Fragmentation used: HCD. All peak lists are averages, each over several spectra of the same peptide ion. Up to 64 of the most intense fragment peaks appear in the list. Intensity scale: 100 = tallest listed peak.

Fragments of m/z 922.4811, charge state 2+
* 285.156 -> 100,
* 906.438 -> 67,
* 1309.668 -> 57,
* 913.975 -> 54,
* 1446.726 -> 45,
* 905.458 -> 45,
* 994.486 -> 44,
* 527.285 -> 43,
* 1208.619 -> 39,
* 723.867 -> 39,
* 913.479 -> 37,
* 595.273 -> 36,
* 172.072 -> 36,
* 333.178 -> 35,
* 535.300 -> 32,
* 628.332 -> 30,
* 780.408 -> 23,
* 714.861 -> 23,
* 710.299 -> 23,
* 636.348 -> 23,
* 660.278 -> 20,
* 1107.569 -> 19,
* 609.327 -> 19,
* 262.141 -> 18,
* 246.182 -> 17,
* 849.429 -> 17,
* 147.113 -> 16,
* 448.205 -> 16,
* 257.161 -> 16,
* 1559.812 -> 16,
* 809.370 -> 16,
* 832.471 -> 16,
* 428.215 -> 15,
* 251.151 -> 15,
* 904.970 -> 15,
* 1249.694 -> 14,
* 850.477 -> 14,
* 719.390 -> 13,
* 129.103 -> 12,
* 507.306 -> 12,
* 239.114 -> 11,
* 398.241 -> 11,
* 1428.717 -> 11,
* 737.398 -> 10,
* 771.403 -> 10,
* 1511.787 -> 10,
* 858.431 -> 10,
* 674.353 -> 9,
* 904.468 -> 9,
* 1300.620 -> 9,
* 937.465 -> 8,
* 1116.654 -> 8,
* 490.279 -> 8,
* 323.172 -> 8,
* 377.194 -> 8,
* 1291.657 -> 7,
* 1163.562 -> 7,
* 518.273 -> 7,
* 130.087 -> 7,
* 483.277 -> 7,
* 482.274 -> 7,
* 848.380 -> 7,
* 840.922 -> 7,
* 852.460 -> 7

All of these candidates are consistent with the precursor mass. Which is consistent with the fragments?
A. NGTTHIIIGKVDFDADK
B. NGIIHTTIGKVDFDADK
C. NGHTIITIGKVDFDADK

Chosen: B (NGIIHTTIGKVDFDADK). Matching b and y ions: 16 for A, 26 for B and 18 for C.

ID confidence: confident
Assigned peaks:
285.16  b3
1309.67  y12
913.98  precursor-NH3^2
1446.73  y13
994.49  y9
1208.62  y11
723.87  y13^2
913.48  precursor-H2O^2
595.27  y5
172.07  b2
333.18  y3
535.30  b5
780.41  y14^2
714.86  y13-H2O^2
710.30  y6
636.35  b6
1107.57  y10
262.14  y2
849.43  b16^2
147.11  y1
448.21  y4
257.16  a3
1559.81  y14
809.37  y7
832.47  b8-H2O
251.15  IH internal
1249.69  b12
850.48  b8
719.39  b7-H2O
129.10  y1-H2O
507.31  a5
239.11  HT internal
398.24  b4
1428.72  y13-H2O
737.40  b7
771.40  y14-H2O^2
1511.79  b14
937.47  y8
1116.65  b11-H2O
1291.66  y12-H2O
518.27  b5-NH3
130.09  y1-NH3
840.92  b16-NH3^2